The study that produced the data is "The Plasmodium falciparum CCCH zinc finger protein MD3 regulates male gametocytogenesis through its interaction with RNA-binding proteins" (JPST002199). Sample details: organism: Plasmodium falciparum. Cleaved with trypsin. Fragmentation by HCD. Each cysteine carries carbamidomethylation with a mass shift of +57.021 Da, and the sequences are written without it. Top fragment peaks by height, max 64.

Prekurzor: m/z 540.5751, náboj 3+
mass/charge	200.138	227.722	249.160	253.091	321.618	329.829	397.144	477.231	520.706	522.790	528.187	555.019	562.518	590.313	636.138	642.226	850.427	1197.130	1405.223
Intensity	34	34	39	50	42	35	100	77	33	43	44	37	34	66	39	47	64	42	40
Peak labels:
ion	m/z
y(4)	477.231
y(5)	590.313
y(7)	850.427
b(2)	253.091
b(4)	397.144
b(5)	528.187
b(6)	642.226
b(6)++	321.618
Best candidate: DHSGMNQPYIDSQK (99%)
Monoisotopic mass: 1618.7046 Da
Matched intensity: 54%
Bonds covered: 7 of 13
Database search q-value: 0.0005